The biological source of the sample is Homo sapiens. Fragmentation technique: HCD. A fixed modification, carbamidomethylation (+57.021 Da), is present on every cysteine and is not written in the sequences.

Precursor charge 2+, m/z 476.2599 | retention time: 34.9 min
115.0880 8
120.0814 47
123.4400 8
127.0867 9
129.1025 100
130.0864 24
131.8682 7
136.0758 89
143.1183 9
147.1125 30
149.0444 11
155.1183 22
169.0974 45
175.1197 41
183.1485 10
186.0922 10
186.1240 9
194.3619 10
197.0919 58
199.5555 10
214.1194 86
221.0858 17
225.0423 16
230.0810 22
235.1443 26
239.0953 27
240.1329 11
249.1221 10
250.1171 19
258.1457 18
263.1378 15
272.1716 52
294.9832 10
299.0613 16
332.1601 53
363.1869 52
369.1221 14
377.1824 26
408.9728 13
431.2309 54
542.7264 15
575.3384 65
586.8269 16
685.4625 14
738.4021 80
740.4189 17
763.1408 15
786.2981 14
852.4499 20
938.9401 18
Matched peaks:
  129.10 y(1)-H2O
  136.08 imm Y
  214.12 b(2)
  738.40 y(6)
  575.34 y(5)
  197.09 b(2)-NH3
  363.19 y(3)
  147.11 y(1)
  377.18 b(3)
  235.14 YV-CO internal
  130.09 y(1)-NH3
  852.45 y(7)
  258.15 y(2)-H2O
  263.14 YV internal
  186.12 a(2)
Matches:
* VNYVLSEK	99%
PTMs: none
Calculated monoisotopic mass: 950.5073 Da
Error: -2.2 ppm
Backbone bonds with an ion: 5 of 7
Source protein: Telomeric repeat-binding factor 1 (TERF1, P54274)